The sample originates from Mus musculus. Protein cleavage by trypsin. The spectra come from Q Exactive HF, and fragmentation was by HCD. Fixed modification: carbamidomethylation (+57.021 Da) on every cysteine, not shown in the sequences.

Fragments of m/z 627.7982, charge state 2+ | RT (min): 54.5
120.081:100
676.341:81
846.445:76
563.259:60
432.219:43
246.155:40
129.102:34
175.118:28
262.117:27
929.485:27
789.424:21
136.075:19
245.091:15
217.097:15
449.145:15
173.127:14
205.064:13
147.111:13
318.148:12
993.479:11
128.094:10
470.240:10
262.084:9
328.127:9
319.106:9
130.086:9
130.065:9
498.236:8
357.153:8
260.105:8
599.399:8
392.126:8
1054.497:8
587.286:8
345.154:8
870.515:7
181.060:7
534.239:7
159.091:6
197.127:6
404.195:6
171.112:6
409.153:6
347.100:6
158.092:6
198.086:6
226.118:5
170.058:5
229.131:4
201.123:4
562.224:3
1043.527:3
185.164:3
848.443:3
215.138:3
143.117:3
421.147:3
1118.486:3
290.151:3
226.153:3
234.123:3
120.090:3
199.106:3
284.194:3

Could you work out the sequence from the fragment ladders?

The precursor appears at m/z 627.7982 with charge 2+; its neutral mass is 1253.582 Da.

Starting from water plus a proton (19.018), the y series reads from the C-terminus:
y1 175.118: +156.100 = R
y2 246.155: +71.037 = A
y ion 432.219: +186.064 = tentatively W, or A + D, or E + G, order unknown
y ion 563.259: +131.040 = M
y ion 676.341: +113.082 = L/I
y ion 789.424: +113.083 = L/I
y ion 846.445: +57.021 = G
y ion 993.479: +147.034 = M(+15.99)
From the final y ion to the whole peptide (MH+): 261.11 = tentatively F + N, order unknown

Series: b; read from: N-terminus; start: a proton (1.007):
b2 262.117: +261.110 = tentatively F + N, order unknown
b3 409.153: +147.036 = M(+15.99)

That gives [261.110 Da]M(+15.99)GLLM[186.064 Da]AR; these steps do not settle the rest. L is written for L/I.

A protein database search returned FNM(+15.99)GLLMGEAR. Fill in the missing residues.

261.110: FN, 261.111 by calculation
186.064: GE, 186.064 by calculation
The whole peptide comes to 1253.590 Da, against 1253.582 measured.

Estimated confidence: 0.99
Fragment assignments: 120.081: imm F, 676.341: y6, 846.445: y8, 563.259: y5, 432.219: y4, 246.155: y2, 175.118: y1, 262.117: b2, 929.485: y9-CH4SO, 789.424: y7, 245.091: b2-NH3, 449.145: b4-NH3, 205.064: int. M(+15.99)G, 318.148: int. M(+15.99)GL, 993.479: y9, 262.084: int. NM(+15.99), 319.106: int. NM(+15.99)G, 392.126: b3-NH3, 345.154: b3-CH4SO, 171.112: int. GL, 409.153: b3, 158.092: y1-NH3, 229.131: y2-NH3, 562.224: b5-NH3, 1043.527: y10-CH4SO, 143.117: int. GL-CO, 234.123: a2, 284.194: int. GLL